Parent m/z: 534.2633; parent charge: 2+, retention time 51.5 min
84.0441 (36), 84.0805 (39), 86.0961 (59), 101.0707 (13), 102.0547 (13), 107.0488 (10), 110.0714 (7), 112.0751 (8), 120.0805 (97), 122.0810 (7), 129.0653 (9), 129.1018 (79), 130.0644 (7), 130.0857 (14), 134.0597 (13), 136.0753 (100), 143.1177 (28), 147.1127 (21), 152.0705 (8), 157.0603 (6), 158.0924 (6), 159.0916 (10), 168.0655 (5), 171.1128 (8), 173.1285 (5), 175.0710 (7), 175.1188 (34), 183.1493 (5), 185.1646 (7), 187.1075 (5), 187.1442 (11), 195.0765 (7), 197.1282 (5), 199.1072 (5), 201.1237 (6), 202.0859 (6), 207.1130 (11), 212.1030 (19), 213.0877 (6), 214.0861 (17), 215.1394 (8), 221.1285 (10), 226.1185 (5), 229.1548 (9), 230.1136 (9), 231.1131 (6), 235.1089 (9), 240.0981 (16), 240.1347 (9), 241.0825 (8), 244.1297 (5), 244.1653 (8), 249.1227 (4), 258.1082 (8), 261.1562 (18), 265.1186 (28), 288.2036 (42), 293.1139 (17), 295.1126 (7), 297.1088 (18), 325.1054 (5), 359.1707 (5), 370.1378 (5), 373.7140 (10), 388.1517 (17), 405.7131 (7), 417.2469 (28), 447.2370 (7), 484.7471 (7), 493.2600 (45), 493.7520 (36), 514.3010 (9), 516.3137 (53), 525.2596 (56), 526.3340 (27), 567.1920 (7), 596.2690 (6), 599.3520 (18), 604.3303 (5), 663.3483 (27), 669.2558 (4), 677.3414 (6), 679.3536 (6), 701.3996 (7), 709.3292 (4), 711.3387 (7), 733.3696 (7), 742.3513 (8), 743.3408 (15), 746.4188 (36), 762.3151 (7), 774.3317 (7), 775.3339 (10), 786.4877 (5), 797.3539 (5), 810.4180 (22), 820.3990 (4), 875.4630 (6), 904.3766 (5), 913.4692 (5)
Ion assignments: {"175.1188": "y1+ +R", "288.2036": "y2+ +L", "417.2469": "y3+ +E", "516.3137": "y4+ +V", "663.3483": "y5+ +M[+15.9949]", "810.4180": "y6+ +F", "405.7131": "y6++", "258.1082": "b2+ +QE", "158.0924": "y1-NH3+", "599.3520": "y5-CH4SO+", "746.4188": "y6-CH4SO+", "373.7140": "y6-CH4SO++", "875.4630": "y7-CH4SO+", "240.0981": "b2-H2O+", "241.0825": "b2-NH3+", "388.1517": "b3-NH3+", "762.3151": "b6-H2O+", "101.0707": "a1+", "230.1136": "a2+", "525.2596": "p-H2O++", "84.0441": "immonium E-H2O", "86.0961": "immonium L/I", "102.0547": "immonium E", "120.0805": "immonium F"}
Top candidate: QEFM[+15.9949]VELR (confidence 99%)
Mods: oxidation on M4 | Bond coverage: 6 of 7 | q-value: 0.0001 | Measured neutral mass: 1066.512 Da | Order not shown by the fragments: Q1-E2

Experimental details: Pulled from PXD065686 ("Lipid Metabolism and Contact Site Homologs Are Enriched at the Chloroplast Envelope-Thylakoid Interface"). Taxon: Lathyrus oleraceus. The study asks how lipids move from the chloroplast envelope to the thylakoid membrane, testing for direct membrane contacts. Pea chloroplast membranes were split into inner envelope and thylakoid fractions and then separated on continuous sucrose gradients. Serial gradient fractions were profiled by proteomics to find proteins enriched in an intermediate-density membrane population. Experimental condition: material: chloroplast membrane fraction; extract: sucrose gradient membrane fraction, in-gel tryptic digest. The peptides come from proteins digested with trypsin. Tandem mass spectra were obtained on Orbitrap Eclipse.